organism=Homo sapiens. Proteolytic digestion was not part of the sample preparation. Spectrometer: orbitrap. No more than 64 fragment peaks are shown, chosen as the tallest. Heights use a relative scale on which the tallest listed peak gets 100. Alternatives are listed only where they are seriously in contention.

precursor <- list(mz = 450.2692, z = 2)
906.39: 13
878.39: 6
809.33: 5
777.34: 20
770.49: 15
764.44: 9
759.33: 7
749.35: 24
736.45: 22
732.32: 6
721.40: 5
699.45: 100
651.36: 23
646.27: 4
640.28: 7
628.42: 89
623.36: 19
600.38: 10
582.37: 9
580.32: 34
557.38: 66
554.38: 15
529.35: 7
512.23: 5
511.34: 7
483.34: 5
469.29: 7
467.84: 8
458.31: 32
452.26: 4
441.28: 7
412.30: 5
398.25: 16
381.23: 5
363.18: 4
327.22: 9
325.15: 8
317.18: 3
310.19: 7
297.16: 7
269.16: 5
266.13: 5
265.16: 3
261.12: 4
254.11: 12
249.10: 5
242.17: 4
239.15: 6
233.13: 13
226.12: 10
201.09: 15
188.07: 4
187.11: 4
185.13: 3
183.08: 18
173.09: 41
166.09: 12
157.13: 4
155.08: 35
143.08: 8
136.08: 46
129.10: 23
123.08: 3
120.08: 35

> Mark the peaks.
699.45 y7; 628.42 y6; 557.38 y5; 173.09 a2; 580.32 b6-H2O; 458.31 y4; 651.36 b7-H2O; 183.08 b2-H2O; 398.25 int AAVR; 201.09 b2; 770.49 y8; 254.11 b3-H2O; 764.44 b8-H2O; 327.22 int AVR; 325.15 b4-H2O; 143.08 int AA; 441.28 y4-NH3; 157.13 int AL-CO; 185.13 int AL

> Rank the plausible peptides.
EAAAVRALV 0.99